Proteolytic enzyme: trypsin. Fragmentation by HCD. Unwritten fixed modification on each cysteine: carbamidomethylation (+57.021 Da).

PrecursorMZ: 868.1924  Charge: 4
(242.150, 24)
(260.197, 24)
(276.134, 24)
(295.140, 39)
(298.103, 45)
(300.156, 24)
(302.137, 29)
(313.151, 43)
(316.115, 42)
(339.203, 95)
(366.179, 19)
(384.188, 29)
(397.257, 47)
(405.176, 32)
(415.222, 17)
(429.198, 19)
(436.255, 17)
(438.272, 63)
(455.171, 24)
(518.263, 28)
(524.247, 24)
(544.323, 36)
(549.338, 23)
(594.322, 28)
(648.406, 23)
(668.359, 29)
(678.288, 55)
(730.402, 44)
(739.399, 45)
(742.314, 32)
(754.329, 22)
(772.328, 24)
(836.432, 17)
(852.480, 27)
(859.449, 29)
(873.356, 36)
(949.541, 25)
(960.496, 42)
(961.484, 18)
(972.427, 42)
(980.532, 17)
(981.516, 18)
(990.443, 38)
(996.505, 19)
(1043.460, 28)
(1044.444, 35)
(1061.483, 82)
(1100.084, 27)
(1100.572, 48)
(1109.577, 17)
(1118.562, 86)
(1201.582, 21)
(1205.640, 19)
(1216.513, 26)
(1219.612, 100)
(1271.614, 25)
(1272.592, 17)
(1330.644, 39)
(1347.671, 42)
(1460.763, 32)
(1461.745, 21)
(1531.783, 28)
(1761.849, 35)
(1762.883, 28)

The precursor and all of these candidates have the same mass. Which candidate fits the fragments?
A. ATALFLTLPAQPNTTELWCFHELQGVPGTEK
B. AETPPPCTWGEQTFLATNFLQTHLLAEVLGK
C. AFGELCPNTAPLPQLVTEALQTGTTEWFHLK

Candidate C: AFGELCPNTAPLPQLVTEALQTGTTEWFHLK. Matched fragment ions of the b and y series: 1 for A, 1 for B and 19 for C.

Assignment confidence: 0.99
Peak identities: y10 at 1219.612; int LPQ at 339.203; y9 at 1118.562; b10 at 1061.483; int PQLV at 438.272; b6 at 678.288; y9-H2O at 1100.572; y3 at 397.257; y5 at 730.402; int PNT at 313.151; y11 at 1347.671; y7 at 960.496; b9-H2O at 972.427; int PNT-H2O at 295.140; y11-NH3 at 1330.644; b9 at 990.443; y4 at 544.323; b10-NH3 at 1044.444; b4 at 405.176; y12 at 1460.763; y6 at 859.449; int PQLVTE at 668.359; int TEA at 302.137; int PNTA at 384.188; b10-H2O at 1043.460; y13 at 1531.783; b5 at 518.263; int PNTAPL at 594.322; y19^2+ at 1100.084; b12 at 1271.614; y2 at 260.197; int GEL at 300.156; int QL at 242.150; b3 at 276.134; int PLPQLV at 648.406; int PLPQL at 549.338; y10-H2O at 1201.582; int TEAL at 415.222; int PLPQ at 436.255